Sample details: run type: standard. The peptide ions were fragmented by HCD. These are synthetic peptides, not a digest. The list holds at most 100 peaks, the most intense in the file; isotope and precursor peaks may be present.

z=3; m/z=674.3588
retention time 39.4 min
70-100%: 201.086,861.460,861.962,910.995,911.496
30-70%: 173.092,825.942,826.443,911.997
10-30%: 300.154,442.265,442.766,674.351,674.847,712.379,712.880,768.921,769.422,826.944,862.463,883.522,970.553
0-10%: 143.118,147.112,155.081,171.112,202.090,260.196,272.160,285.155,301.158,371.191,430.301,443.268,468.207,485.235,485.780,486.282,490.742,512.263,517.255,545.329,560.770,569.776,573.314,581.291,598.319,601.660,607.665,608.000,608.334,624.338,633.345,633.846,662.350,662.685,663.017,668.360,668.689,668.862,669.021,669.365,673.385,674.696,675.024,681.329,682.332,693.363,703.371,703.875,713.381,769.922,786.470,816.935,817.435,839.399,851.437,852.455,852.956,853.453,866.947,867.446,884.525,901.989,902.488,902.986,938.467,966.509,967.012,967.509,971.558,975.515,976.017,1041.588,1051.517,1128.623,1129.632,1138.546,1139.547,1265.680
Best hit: AEVANLSAHSASPIQDAVLK
Posterior probability: 99%
Modified residues: none
Calculated mass: 2020.0589 Da
Explained intensity: 92%
Backbone bonds with an ion: 17 of 19
Measured neutral mass: 2020.055 Da
Residues whose order the peaks leave open: I14-Q15, A17-V18
Fragment ions:
147.112 y1
260.196 y2
430.301 y4
545.329 y5
786.470 y7
883.522 y8
442.265 y8(2+)
970.553 y9
485.780 y9(2+)
1041.588 y10
1128.623 y11
1265.680 y12
633.345 y12(2+)
668.862 y13(2+)
712.379 y14(2+)
768.921 y15(2+)
825.942 y16(2+)
861.460 y17(2+)
910.995 y18(2+)
607.665 y18(3+)
975.515 y19(2+)
201.086 b2
300.154 b3
371.191 b4
485.235 b5
598.319 b6
490.742 b10(2+)
1051.517 b11
1138.546 b12
569.776 b12(2+)
624.338 y12-H2O(2+)
703.371 y14-H2O(2+)
816.935 y16-H2O(2+)
817.435 y16-NH3(2+)
852.455 y17-H2O(2+)
901.989 y18-H2O(2+)
902.488 y18-NH3(2+)
966.509 y19-H2O(2+)
468.207 b5-NH3
581.291 b6-NH3
517.255 b11-H2O(2+)
560.770 b12-H2O(2+)
173.092 a2
272.160 a3
668.360 prec-H2O(3+)
668.689 prec-NH3(3+)
143.118 int(VA-CO)
171.112 int(VA)
285.155 int(VAN)
202.090 b2+i
301.158 b3+i
442.766 y8(2+)+i
443.268 y8(2+)+2i
486.282 y9(2+)+i
608.000 y18(3+)+i
608.334 y18(3+)+2i
633.846 y12(2+)+i
669.021 prec-NH3(3+)+i
669.365 y13(2+)+i
703.875 y14-H2O(2+)+i
712.880 y14(2+)+i
713.381 y14(2+)+2i
769.422 y15(2+)+i
769.922 y15(2+)+2i
826.443 y16(2+)+i
826.944 y16(2+)+2i
852.956 y17-H2O(2+)+i
853.453 y17-H2O(2+)+2i
861.962 y17(2+)+i
862.463 y17(2+)+2i
884.525 y8+i
902.986 y18-NH3(2+)+i
911.496 y18(2+)+i
911.997 y18(2+)+2i
967.012 y19-H2O(2+)+i
967.509 y19-H2O(2+)+2i
971.558 y9+i
976.017 y19(2+)+i
1129.632 y11+i
1139.547 b12+i